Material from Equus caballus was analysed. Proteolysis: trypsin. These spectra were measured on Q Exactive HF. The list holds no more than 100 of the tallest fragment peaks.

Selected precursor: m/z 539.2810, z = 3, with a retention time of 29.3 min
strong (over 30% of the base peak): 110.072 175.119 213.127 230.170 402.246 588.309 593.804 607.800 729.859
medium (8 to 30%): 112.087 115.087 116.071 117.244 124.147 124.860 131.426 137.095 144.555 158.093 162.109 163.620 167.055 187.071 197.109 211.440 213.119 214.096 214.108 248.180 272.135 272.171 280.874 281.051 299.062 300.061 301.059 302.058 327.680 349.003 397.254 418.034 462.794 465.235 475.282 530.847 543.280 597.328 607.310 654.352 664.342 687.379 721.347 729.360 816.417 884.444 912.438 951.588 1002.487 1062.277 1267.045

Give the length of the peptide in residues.
Number of residues: 13.

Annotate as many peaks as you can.
175.119 is y(1), 607.800 is b(10)^2, 588.309 is y(5), 402.246 is y(3), 230.170 is intact tag, 687.379 is y(6), 465.235 is b(7)^2, 158.093 is y(1)-NH3, 654.352 is b(5)-NH3, 543.280 is b(9)^2, 664.342 is b(11)^2, 1002.487 is y(9), 112.087 is imm R-NH3, 912.438 is b(7)-NH3, 816.417 is y(7), 327.680 is b(5)-NH3^2, 272.135 is y(2)-NH3, 597.328 is b(4)-NH3

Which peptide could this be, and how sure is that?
{"(tmt)-GGNRGEEVGELNR": 0.99}

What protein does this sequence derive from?
2',3'-cyclic-nucleotide 3'-phosphodiesterase (CNP, A0A5F5PLR4), residues 388 to 400.

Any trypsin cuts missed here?
Total missed: 1 (after R4).